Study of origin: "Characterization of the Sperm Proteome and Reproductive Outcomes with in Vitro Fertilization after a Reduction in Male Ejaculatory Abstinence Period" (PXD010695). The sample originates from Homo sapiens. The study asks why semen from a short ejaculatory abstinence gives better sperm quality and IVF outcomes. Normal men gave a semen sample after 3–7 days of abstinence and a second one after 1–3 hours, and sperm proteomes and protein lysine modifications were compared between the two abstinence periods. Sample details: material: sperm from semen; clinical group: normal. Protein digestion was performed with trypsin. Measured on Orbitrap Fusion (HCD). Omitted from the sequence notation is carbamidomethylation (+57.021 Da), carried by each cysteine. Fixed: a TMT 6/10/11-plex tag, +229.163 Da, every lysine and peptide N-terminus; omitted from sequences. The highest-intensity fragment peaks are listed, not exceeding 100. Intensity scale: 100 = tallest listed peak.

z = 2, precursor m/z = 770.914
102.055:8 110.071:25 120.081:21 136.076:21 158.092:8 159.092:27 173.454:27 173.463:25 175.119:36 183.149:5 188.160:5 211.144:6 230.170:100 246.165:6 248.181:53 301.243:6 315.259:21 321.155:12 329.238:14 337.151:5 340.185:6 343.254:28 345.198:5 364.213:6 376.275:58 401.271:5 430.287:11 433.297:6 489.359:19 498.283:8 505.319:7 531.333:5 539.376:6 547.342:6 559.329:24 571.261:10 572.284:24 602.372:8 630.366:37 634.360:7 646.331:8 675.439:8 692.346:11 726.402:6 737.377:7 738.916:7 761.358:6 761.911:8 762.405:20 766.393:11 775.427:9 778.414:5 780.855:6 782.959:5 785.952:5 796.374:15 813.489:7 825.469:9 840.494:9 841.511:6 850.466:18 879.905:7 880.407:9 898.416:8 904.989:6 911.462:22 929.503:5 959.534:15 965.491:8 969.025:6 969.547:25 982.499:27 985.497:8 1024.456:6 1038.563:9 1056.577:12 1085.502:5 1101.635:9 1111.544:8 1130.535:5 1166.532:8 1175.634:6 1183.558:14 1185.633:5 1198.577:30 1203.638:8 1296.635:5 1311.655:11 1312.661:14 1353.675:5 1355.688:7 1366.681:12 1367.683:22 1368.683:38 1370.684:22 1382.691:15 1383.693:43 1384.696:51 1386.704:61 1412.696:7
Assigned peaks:
y1 175.119
y4 572.284
y7 911.462
y8 982.499
y9 1111.544
y10 1198.577
b1 343.254
b2 430.287
b3 559.329
b4 630.366
b7 969.547
b8 1056.577
b9 1203.638
y1-NH3 158.092
y2-NH3 321.155
b8-H2O 1038.563
b9-H2O 1185.633
a1 315.259
a3 531.333
a4 602.372
prec-H2O++ 761.911
prec-NH3++ 762.405
internal-PLE 340.185
E immonium 102.055
F immonium 120.081
Y immonium 136.076
intact tag 230.170
Assignment: LSEAPLESFYR (confident)
Molecular formula: C68[13C]4H110N15[15N]O21
Matched intensity: 37%
Bonds covered: 8 of 10
From protein: UDP-glucose:glycoprotein glucosyltransferase 2 (UGGT2, Q9NYU1)
Residues: 1006-1016
Species: Homo sapiens
Neutral mass: 1539.813 Da